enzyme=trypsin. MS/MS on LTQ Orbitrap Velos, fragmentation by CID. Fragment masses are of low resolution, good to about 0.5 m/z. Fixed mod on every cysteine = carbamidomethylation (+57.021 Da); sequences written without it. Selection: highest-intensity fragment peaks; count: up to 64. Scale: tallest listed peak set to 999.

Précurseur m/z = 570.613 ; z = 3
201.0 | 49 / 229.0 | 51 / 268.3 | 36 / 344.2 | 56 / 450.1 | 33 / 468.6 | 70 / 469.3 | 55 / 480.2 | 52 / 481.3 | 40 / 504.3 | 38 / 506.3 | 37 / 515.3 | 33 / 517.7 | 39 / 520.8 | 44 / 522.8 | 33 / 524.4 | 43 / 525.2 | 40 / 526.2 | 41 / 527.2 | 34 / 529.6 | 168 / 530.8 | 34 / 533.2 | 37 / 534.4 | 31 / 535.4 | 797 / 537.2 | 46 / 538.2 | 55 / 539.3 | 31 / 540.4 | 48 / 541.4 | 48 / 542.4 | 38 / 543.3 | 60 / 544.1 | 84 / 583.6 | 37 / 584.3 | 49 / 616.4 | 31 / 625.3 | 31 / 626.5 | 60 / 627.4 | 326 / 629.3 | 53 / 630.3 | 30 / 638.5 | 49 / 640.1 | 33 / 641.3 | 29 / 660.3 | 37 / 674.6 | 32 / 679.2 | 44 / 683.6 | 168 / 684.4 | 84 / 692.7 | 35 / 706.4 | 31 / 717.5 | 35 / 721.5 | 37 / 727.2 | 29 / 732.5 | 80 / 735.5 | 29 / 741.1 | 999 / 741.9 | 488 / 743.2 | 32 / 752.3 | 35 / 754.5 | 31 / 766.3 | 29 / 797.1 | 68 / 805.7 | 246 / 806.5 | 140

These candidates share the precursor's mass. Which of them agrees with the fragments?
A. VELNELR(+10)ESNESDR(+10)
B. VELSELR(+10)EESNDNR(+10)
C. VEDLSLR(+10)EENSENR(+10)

(C)

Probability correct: 99%
Marked peaks: 229.0 (b2), 344.2 (b3), 515.3 (y4), 544.1 (b5), 627.4 (y10++), 683.6 (y11++), 741.1 (y12++), 805.7 (y13++)